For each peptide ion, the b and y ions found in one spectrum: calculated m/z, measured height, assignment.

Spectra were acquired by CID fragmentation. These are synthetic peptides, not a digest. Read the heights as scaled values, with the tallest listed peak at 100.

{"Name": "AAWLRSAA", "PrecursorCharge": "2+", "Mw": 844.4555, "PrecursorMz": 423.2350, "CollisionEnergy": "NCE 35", "peak_list": {"143.081": [6.00, "b2"],"248.124": [3.00, "y3"],"299.677": [1.00, "b5^2"],"329.161": [18.01, "b3"],"352.198": [100.00, "y6^2"],"378.711": [75.00, "b7^2"],"387.716": [8.00, "y7^2"],"404.225": [18.01, "y4"],"442.245": [8.00, "b4"],"517.309": [23.00, "y5"],"598.346": [7.00, "b5"],"685.378": [3.00, "b6"],"703.389": [29.00, "y6"],"756.415": [10.00, "b7"]}}

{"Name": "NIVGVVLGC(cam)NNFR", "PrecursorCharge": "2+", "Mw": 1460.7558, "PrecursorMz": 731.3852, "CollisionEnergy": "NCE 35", "peak_list": {"228.134": [2.00, "b2"],"322.187": [5.00, "y2"],"327.203": [6.00, "b3"],"384.224": [5.00, "b4"],"436.230": [5.00, "y3"],"440.708": [2.00, "y7^2"],"483.293": [11.00, "b5"],"539.777": [2.00, "y9^2"],"550.273": [9.00, "y4"],"568.287": [2.00, "y10^2"],"582.361": [21.00, "b6"],"617.822": [21.00, "y11^2"],"674.364": [7.00, "y12^2"],"695.445": [28.00, "b7"],"710.304": [29.00, "y5"],"752.466": [6.00, "b8"],"767.325": [100.00, "y6"],"880.409": [36.01, "y7"],"912.497": [6.00, "b9"],"979.478": [28.00, "y8"],"1026.540": [3.00, "b10"],"1078.546": [4.00, "y9"],"1135.568": [18.99, "y10"],"1140.583": [5.00, "b11"],"1234.636": [8.00, "y11"],"1287.651": [5.00, "b12"]}}

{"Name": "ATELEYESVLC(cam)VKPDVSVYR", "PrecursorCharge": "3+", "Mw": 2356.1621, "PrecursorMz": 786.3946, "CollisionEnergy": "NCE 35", "peak_list": {"302.135": [4.00, "b3"],"312.179": [1.00, "y5^2"],"338.182": [1.00, "y2"],"369.693": [3.00, "y6^2"],"415.219": [7.00, "b4"],"418.219": [5.00, "y7^2"],"437.251": [2.00, "y3"],"482.267": [20.00, "y8^2"],"524.283": [5.00, "y4"],"531.801": [3.00, "y9^2"],"544.261": [14.00, "b5"],"611.816": [54.00, "y10^2"],"623.351": [9.00, "y5"],"668.358": [37.01, "y11^2"],"707.325": [9.00, "b6"],"717.892": [14.00, "y12^2"],"738.378": [5.00, "y6"],"761.877": [41.99, "b13^2"],"810.403": [2.00, "b14^2"],"825.930": [40.99, "y14^2"],"835.431": [37.99, "y7"],"836.367": [27.00, "b7"],"867.916": [2.00, "b15^2"],"907.461": [100.00, "y15^2"],"917.451": [3.00, "b16^2"],"923.399": [4.00, "b8"],"960.967": [2.00, "b17^2"],"963.526": [8.00, "y8"],"971.983": [77.98, "y16^2"],"1010.501": [3.00, "b18^2"],"1022.468": [7.00, "b9"],"1028.525": [50.98, "y17^2"],"1062.594": [2.00, "y9"],"1092.032": [2.00, "b19^2"],"1093.046": [16.00, "y18^2"],"1135.552": [9.00, "b10"],"1143.570": [3.00, "y19^2"],"1295.582": [3.00, "b11"],"1394.651": [6.00, "b12"]}}

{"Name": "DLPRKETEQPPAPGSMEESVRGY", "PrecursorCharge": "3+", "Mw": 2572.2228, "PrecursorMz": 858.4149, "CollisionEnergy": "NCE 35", "peak_list": {"395.204": [1.00, "y3"],"549.283": [1.00, "b9^2"],"581.304": [3.00, "y5"],"597.809": [4.00, "b10^2"],"606.272": [9.00, "y11^2"],"610.367": [1.00, "b5"],"646.336": [1.00, "b11^2"],"681.854": [11.00, "b12^2"],"690.317": [2.00, "y13^2"],"710.347": [4.00, "y6"],"730.381": [2.00, "b13^2"],"739.410": [100.00, "b6"],"802.407": [1.00, "b15^2"],"802.872": [2.00, "y15^2"],"839.389": [3.00, "y7"],"840.457": [3.00, "b7"],"932.449": [2.00, "b17^2"],"969.500": [5.00, "b8"],"970.430": [5.00, "y8"],"982.439": [4.00, "y18^2"],"996.970": [1.00, "b18^2"],"1057.462": [3.00, "y9"],"1097.559": [32.01, "b9"],"1114.483": [3.00, "y10"],"1173.063": [2.00, "y21^2"],"1211.536": [28.00, "y11"],"1282.573": [3.00, "y12"],"1362.701": [5.00, "b12"],"1379.626": [8.00, "y13"],"1476.679": [5.00, "y14"]}}

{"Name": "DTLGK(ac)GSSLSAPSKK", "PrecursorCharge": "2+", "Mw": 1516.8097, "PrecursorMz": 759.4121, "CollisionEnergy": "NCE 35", "peak_list": {"275.208": [2.00, "y2"],"330.166": [3.00, "b3"],"351.177": [1.00, "b7^2"],"362.240": [2.00, "y3"],"387.187": [4.00, "b4"],"452.759": [2.00, "y9^2"],"459.293": [54.98, "y4"],"481.269": [1.00, "y10^2"],"530.330": [18.99, "y5"],"557.293": [13.00, "b5"],"566.322": [12.00, "y11^2"],"594.833": [37.01, "y12^2"],"614.314": [5.00, "b6"],"617.362": [26.00, "y6"],"622.312": [2.00, "b13^2"],"651.375": [34.01, "y13^2"],"686.359": [3.00, "b14^2"],"701.346": [4.00, "b7"],"701.899": [56.98, "y14^2"],"730.446": [13.00, "y7"],"788.378": [3.00, "b8"],"817.478": [17.00, "y8"],"901.463": [5.00, "b9"],"904.510": [18.99, "y9"],"961.531": [100.00, "y10"],"988.495": [5.00, "b10"],"1059.532": [10.00, "b11"],"1131.637": [14.00, "y11"],"1188.658": [25.00, "y12"],"1243.616": [2.00, "b13"],"1301.742": [3.00, "y13"],"1371.711": [2.00, "b14"]}}

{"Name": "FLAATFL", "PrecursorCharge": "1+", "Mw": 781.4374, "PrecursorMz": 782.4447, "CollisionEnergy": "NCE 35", "peak_list": {"261.160": [3.66, "b2"],"279.170": [3.66, "y2"],"332.197": [6.10, "b3"],"380.218": [6.10, "y3"],"403.234": [8.54, "b4"],"451.255": [6.10, "y4"],"504.282": [43.90, "b5"],"522.292": [10.97, "y5"],"635.376": [1.22, "y6"],"651.350": [100.00, "b6"]}}

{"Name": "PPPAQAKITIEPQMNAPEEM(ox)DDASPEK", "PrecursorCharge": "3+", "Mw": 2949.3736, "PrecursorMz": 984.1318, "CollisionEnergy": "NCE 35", "peak_list": {"363.203": [3.00, "b4"],"373.208": [12.00, "y3"],"452.766": [2.00, "b9^2"],"454.687": [2.00, "y8^2"],"460.240": [6.00, "y4"],"491.261": [5.00, "b5"],"509.308": [4.00, "b10^2"],"531.277": [10.00, "y5"],"562.298": [9.00, "b6"],"573.830": [5.00, "b11^2"],"583.730": [2.00, "y10^2"],"622.356": [3.00, "b12^2"],"632.256": [18.99, "y11^2"],"646.304": [8.00, "y6"],"667.774": [3.00, "y12^2"],"686.385": [6.00, "b13^2"],"690.393": [8.00, "b7"],"724.796": [2.00, "y13^2"],"751.905": [13.00, "b14^2"],"761.331": [7.00, "y7"],"790.316": [4.00, "y14^2"],"803.477": [7.00, "b8"],"808.927": [24.00, "b15^2"],"844.445": [64.01, "b16^2"],"854.345": [5.00, "y15^2"],"892.972": [7.00, "b17^2"],"902.872": [83.01, "y16^2"],"904.525": [17.00, "b9"],"908.367": [13.00, "y8"],"957.493": [23.00, "b18^2"],"967.393": [31.01, "y17^2"],"1017.609": [12.00, "b10"],"1022.014": [3.00, "b19^2"],"1023.935": [2.00, "y18^2"],"1037.409": [6.00, "y9"],"1074.459": [3.00, "y19^2"],"1095.532": [2.00, "b20^2"],"1131.001": [4.00, "y20^2"],"1146.652": [56.98, "b11"],"1153.046": [7.00, "b21^2"],"1166.452": [5.00, "y10"],"1195.048": [2.00, "y21^2"],"1210.559": [12.00, "b22^2"],"1230.567": [3.00, "y22^2"],"1243.704": [3.00, "b12"],"1263.505": [100.00, "y11"],"1289.594": [15.00, "b24^2"],"1294.596": [2.00, "y23^2"],"1330.115": [2.00, "y24^2"],"1334.542": [22.00, "y12"],"1338.120": [3.00, "b25^2"],"1371.763": [5.00, "b13"],"1402.641": [8.00, "b26^2"],"1427.168": [1.00, "y26^2"],"1448.585": [18.99, "y13"],"1502.804": [3.00, "b14"],"1579.625": [6.00, "y14"],"1687.884": [5.00, "b16"],"1804.736": [6.00, "y16"]}}